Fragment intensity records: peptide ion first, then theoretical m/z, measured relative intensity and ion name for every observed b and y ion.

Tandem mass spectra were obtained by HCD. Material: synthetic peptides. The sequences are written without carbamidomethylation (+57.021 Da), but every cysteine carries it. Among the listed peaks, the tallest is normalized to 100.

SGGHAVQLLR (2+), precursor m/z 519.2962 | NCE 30
145.061 3 b2
175.119 23 y1
288.203 8 y2
339.141 38 b4
401.287 9 y3
410.178 31 b5
418.759 63 y7²⁺
447.269 27 y8²⁺
475.780 21 y9²⁺
509.247 17 b6
529.346 31 y4
628.414 64 y5
637.305 6 b7
699.451 100 y6
750.389 9 b8
836.510 7 y7
863.473 5 b9
893.532 3 y8

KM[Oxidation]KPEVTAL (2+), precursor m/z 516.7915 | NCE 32
132.102 93 y1
203.139 100 y2
276.138 35 b2
304.187 22 y3
315.668 10 b5²⁺
365.202 17 b6²⁺
403.255 4 y4
404.233 28 b3
415.726 48 b7²⁺
451.244 76 b8²⁺
629.350 21 y6
630.328 42 b5
729.396 60 b6
757.445 19 y7
830.444 28 b7
901.481 18 b8
904.481 17 y8

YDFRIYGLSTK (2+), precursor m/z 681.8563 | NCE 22
147.113 3 y1
248.160 3 y2
335.193 5 y3
505.298 2 y5
542.811 100 y9²⁺
668.361 1 y6
858.414 1 b6
1028.520 3 b8
1115.552 2 b9
1216.600 2 b10

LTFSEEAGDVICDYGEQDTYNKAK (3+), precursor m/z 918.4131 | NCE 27
147.113 8 y1
215.139 65 b2
218.150 11 y2
346.245 6 y3
449.239 12 b4
460.288 13 y4
577.278 4 y10²⁺
578.282 9 b5
623.351 11 y5
658.810 9 y11²⁺
716.323 11 y12²⁺
724.399 23 y6
778.362 5 b7
796.338 35 y13²⁺
839.426 15 y7
852.880 33 y14²⁺
902.415 29 y15²⁺
959.928 15 y16²⁺
967.484 20 y8
988.439 100 y17²⁺
1023.957 90 y18²⁺
1049.479 5 b10
1088.479 66 y19²⁺
1096.527 7 y9
1153.000 39 y20²⁺
1196.516 84 y21²⁺
1270.050 60 y22²⁺
1316.612 28 y11
1320.574 9 y23²⁺
1431.639 14 y12
1591.669 35 y13
1704.753 16 y14
1975.870 3 y17